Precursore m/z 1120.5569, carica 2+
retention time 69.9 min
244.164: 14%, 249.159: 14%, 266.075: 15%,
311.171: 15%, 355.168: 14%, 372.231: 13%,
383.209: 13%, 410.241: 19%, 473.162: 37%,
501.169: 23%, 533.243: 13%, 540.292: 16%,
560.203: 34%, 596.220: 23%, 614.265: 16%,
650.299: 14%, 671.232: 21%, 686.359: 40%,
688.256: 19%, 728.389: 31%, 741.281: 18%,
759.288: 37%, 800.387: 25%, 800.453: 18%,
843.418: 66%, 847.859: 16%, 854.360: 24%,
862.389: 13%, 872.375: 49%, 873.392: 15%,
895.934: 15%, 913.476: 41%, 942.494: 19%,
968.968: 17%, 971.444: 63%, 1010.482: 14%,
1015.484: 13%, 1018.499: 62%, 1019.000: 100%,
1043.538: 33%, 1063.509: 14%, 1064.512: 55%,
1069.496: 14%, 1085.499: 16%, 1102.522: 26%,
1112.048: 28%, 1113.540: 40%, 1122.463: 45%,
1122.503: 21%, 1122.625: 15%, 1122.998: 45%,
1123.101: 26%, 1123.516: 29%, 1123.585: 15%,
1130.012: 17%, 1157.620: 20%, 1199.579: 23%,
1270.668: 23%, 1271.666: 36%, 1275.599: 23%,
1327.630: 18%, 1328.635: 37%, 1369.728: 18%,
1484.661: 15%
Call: NDAGDSQALVNLTVDAEVSPPK 90%
Mods: none | Error: +1.1 ppm | Explained intensity: 23% | Backbone bonds with an ion: 8 of 21 | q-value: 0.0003 | Neutral mass: 2239.099 Da | Order taken from the database: N1-D5, L12-P20, P21-K22
Ion assignments:
  244.164 y2
  410.241 y4-18
  473.162 b5
  560.203 b6
  671.232 b7-17
  688.256 b7
  741.281 b8-18
  759.288 b8
  854.360 b9-18
  872.375 b9
  971.444 b10
  1085.499 b11
  1112.048 parent-17^2+

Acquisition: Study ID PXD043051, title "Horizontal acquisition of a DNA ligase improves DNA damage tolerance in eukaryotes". The biological source of the sample is Adineta vaga. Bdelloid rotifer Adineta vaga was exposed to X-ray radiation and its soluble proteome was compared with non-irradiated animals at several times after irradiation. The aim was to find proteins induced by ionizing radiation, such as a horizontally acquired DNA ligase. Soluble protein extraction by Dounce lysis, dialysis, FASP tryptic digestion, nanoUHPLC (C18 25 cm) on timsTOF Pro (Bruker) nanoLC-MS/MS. Sample conditions: material: whole animal soluble protein extract. The protease used was trypsin. Measurements were performed with timsTOF Pro as the instrument.